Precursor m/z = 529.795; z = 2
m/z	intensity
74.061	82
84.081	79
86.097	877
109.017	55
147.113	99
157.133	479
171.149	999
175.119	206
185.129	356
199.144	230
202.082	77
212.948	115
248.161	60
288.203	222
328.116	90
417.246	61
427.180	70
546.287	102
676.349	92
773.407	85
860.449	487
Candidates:
* VVSNIEEIR | 99%
PTMs: none
Formula: C45H79N13O16
Explained intensity: 66%
Cleavages seen: 5 of 8
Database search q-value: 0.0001
Observed mass: 1057.575 Da
Residues whose order the peaks leave open: S3-I5
Labelled peaks: 175.12 -> y1+, 288.20 -> y2+, 417.25 -> y3+, 546.29 -> y4+, 860.45 -> y7+, 199.14 -> b2+, 171.15 -> a2+, 202.08 -> int SN, 86.10 -> imm L/I

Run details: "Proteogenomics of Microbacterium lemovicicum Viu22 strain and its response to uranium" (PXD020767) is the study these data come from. Material from Microbacterium sp. LEw-1055 was analysed. Digestion enzyme: trypsin. MS used: Q Exactive HF.